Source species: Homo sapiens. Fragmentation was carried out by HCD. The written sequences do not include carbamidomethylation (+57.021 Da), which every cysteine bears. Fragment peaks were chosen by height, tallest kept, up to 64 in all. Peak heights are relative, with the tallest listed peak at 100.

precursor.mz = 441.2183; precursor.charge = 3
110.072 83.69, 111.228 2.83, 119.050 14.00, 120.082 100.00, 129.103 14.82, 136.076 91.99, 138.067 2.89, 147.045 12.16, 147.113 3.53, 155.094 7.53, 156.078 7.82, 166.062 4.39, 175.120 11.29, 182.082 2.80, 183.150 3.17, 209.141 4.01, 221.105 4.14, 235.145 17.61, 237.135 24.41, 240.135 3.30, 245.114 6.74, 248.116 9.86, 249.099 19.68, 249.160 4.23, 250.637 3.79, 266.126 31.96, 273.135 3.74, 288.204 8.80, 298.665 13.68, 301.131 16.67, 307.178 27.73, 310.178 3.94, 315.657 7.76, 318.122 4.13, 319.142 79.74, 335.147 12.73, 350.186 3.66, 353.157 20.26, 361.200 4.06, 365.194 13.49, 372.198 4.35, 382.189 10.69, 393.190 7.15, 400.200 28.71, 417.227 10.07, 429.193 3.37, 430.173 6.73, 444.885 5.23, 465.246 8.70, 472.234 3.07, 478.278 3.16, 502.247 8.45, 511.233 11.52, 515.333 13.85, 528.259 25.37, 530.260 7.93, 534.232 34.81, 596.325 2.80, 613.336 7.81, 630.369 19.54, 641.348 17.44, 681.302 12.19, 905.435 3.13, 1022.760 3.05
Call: YVHQLFSQHY (99%)
Modified residues: none
Elemental formula: C63H84N16O16
Calculated monoisotopic mass: 1320.6251 Da
Precursor error: +6.0 ppm
Bond coverage: 7 of 9
Source protein: Ras-related protein Rab-32 (RAB32, Q13637)
Protein positions: 45-54
Organism: Homo sapiens
Observed mass: 1320.633 Da
Stretches of unproven order: Y1-V2, S7-Q8
Peak identities:
imm. H: 110.072
imm. F: 120.082
imm. Y: 136.076
y1: 182.082
internal VH-CO: 209.141
a2: 235.145
internal VH: 237.135
internal HQ: 266.126
y2-H2O: 301.131
y2: 319.142
internal SQH-H2O: 335.147
internal SQH: 353.157
internal VHQ: 365.194
b3-H2O: 382.189
b3: 400.200
y3-H2O: 429.193
y3-NH3: 430.173
internal VHQL: 478.278
b4-NH3: 511.233
b4: 528.259
y8^2: 530.260
y4: 534.232
b5: 641.348
y5: 681.302